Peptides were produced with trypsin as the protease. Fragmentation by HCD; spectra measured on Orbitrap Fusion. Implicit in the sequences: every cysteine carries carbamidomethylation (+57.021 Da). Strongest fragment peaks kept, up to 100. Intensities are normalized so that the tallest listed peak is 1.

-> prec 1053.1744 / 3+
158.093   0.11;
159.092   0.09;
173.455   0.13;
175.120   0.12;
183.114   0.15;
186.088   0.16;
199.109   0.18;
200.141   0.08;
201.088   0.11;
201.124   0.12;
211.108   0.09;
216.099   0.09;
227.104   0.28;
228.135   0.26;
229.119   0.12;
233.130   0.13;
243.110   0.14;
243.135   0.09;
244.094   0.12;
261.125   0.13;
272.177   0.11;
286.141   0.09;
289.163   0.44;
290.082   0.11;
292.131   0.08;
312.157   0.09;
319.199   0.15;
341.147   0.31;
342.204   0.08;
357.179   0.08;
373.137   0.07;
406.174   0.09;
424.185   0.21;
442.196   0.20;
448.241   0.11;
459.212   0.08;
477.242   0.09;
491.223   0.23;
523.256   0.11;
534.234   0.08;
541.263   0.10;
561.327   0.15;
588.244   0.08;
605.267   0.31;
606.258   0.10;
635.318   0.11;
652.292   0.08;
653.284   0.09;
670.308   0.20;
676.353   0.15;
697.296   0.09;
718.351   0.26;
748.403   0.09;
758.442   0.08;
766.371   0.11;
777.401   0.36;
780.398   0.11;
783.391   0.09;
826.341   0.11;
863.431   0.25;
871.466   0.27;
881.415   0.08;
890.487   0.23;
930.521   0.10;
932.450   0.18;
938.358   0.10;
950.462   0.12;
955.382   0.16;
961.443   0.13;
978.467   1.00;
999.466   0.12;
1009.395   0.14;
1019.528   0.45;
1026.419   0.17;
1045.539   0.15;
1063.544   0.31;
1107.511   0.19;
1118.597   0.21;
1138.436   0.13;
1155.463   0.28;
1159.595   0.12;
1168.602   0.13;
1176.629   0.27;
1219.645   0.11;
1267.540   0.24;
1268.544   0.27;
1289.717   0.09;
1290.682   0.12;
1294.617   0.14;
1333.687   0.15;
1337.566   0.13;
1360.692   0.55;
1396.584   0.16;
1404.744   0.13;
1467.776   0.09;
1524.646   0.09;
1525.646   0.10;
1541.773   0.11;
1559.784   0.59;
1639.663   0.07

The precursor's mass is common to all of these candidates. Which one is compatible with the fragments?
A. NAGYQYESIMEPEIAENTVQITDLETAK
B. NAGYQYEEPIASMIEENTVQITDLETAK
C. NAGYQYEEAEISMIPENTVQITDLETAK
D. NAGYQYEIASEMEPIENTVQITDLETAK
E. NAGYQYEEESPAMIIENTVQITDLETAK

Candidate C.

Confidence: probable, 90%
Identified fragments: 158.093 (a2) | 186.088 (b2) | 200.141 (y2-H2O) | 201.124 (y2-NH3) | 243.110 (b3) | 292.131 (internal-AGY) | 319.199 (y3) | 341.147 (internal-PEN) | 406.174 (b4) | 442.196 (internal-PENT) | 448.241 (y4) | 459.212 (internal-TDLE) | 534.234 (b5) | 541.263 (internal-PENTV) | 561.327 (y5) | 676.353 (y6) | 697.296 (b6) | 777.401 (y7) | 826.341 (b7) | 890.487 (y8) | 938.358 (b8-NH3) | 955.382 (b8) | 1009.395 (b9-NH3) | 1026.419 (b9) | 1138.436 (b10-NH3) | 1155.463 (b10) | 1268.544 (b11) | 1337.566 (b12-H2O) | 1541.773 (y14-NH3)